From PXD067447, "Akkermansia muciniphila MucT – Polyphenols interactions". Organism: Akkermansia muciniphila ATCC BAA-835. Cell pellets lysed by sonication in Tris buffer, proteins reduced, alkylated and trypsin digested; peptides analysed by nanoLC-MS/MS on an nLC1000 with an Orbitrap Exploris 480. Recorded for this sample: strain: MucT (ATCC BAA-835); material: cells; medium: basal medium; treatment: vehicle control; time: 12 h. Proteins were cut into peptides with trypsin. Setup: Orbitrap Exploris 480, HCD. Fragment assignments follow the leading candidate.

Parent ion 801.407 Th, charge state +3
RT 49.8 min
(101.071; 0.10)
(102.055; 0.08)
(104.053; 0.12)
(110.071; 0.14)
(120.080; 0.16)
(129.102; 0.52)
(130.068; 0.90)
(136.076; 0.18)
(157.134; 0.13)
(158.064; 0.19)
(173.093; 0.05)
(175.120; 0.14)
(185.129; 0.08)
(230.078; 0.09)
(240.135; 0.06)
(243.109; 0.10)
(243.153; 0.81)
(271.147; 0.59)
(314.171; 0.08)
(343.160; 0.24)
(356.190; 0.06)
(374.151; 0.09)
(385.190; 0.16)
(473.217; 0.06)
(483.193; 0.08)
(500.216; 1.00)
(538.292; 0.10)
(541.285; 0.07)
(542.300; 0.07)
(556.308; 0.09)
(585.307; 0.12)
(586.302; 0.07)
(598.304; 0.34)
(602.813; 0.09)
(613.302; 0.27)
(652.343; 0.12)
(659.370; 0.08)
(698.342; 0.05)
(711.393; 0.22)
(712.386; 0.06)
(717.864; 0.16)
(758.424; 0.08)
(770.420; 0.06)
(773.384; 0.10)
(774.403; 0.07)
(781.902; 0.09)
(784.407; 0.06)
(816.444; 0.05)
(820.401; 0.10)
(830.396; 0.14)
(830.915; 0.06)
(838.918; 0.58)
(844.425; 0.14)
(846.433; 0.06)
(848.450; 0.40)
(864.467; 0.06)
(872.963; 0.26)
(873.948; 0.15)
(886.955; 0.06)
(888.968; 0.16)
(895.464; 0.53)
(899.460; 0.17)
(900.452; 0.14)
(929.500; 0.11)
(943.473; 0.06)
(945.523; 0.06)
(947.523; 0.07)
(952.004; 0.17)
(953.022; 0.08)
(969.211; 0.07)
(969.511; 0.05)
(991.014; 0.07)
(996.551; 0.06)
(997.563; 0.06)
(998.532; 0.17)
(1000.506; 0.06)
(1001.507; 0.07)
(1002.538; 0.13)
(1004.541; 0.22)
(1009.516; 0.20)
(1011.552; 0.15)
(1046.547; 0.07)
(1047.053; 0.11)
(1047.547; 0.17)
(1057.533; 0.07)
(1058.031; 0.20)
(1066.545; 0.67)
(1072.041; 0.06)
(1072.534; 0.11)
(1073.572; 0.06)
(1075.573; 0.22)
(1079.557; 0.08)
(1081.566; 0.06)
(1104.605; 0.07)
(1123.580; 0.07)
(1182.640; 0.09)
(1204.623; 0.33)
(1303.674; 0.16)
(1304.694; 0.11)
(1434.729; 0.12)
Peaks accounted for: 175.120 y1; 541.285 y4; 598.304 y5; 711.393 y6; 848.450 y7; 947.523 y8; 1004.541 y9; 1075.573 y10; 538.292 y10++; 1204.623 y11; 602.813 y11++; 1303.674 y12; 652.343 y12++; 1434.729 y13; 717.864 y13++; 781.902 y14++; 838.918 y15++; 895.464 y16++; 952.004 y17++; 1009.516 y18++; 1066.545 y19++; 158.064 b1; 271.147 b2; 385.190 b3; 500.216 b4; 613.302 b5; 929.500 y8-H2O; 773.384 y14-NH3++; 830.396 y15-NH3++; 886.955 y16-NH3++; 943.473 y17-NH3++; 1000.506 y18-H2O++; 1057.533 y19-H2O++; 1058.031 y19-NH3++; 483.193 b4-NH3; 130.068 a1; 243.153 a2; 585.307 a5; 230.078 ND internal; 243.109 NQ internal; 343.160 IND internal; 356.190 INQ internal; 374.151 NQM internal; 473.217 NQMV internal; 101.071 Q immonium; 102.055 E immonium; 104.053 M immonium; 110.071 H immonium
ID: (+26)-MINDLINQMVEAGVHLGHQTR, probability 0.85
Calculated monoisotopic mass: 2401.1995 Da; Bond coverage: 18 of 20; From protein: Small ribosomal subunit protein uS2 (rpsB, B2UPX6); Position in protein: 1-21